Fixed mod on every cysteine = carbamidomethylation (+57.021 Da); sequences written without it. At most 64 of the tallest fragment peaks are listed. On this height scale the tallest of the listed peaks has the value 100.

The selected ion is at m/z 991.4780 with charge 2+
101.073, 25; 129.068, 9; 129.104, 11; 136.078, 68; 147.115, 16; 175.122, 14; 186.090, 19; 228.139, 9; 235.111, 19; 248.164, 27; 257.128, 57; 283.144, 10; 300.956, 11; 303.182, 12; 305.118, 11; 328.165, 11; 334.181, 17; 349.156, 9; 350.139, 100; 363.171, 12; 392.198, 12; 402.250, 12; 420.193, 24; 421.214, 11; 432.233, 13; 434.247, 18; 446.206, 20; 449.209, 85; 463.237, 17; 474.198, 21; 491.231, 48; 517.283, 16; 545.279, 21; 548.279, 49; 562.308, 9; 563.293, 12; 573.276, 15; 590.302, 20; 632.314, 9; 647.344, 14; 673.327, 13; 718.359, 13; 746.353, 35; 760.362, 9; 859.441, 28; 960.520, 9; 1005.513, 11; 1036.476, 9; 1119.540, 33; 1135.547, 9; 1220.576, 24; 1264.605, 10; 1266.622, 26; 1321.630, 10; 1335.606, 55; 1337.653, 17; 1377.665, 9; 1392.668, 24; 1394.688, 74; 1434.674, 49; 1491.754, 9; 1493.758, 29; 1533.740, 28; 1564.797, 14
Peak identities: immonium Q = 101.073, immonium Y = 136.078, y1 = 175.122, internal LN = 228.139, internal AY = 235.111, y2 = 303.182, internal AYV = 334.181, b3 = 350.139, y3 = 402.250, a4 = 421.214, b4 = 449.209, y4 = 517.283, b5 = 548.279, y5 = 632.314, b6 = 647.344, y6 = 746.353, y7 = 859.441, y10 = 1220.576, y11 = 1335.606, y12 = 1434.674, y13 = 1533.740
Peptide call: DAYVVVDTEMLNDDVQR
Certainty: 99%
Modified residues: none | Formula: C83H132N22O32S | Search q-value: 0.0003 | Observed mass: 1980.941 Da | Order not shown by the fragments: D1-Y3, T8-M10

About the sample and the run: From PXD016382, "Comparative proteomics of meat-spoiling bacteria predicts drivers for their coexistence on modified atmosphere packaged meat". The peptides result from digestion with trypsin. Fragmentation by HCD; spectra measured on Q Exactive HF-X.